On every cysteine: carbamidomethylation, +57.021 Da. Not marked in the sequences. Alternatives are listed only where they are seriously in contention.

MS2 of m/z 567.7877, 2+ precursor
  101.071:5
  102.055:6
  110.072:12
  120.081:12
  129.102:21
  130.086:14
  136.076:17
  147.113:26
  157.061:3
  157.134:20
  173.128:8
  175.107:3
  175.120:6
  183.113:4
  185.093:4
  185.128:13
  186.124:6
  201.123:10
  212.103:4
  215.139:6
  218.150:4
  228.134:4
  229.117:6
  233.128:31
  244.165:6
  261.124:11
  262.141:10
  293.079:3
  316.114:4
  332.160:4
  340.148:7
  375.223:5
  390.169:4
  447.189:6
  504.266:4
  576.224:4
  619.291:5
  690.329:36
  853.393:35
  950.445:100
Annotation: {"imm(E)": 102.055, "y1-H2O+": 129.102, "y1-NH3+": 130.086, "imm(Y)": 136.076, "y1+": 147.113, "a2+": 157.134, "b2+": 185.128, "int. ID-CO": 201.123, "int. ID": 229.117, "int. PY-CO": 233.128, "int. PY": 261.124, "y2+": 262.141, "int. ADE": 316.114, "int. APY": 332.160, "y3+": 375.223, "int. PYAD": 447.189, "y4+": 504.266, "y5+": 619.291, "y6+": 690.329, "y7+": 853.393, "y8+": 950.445}
Top hit: LAPYADEIDK, very high
Theoretical neutral mass: 1133.5605 Da; Mass error: +0.3 ppm; Intensity explained: 78%; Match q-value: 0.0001; Protein's organism: Danio rerio; Precursor neutral mass: 1133.561 Da; Order not shown by the fragments: L1-A2

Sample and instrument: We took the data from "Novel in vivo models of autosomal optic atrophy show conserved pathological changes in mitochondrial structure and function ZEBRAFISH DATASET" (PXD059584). This one is from Danio rerio. The sample: material: larval heads. The enzyme used for digestion was trypsin. Acquired on Q Exactive. Fragment m/z values are singly charged equivalents where a charge could be assigned, and as recorded otherwise.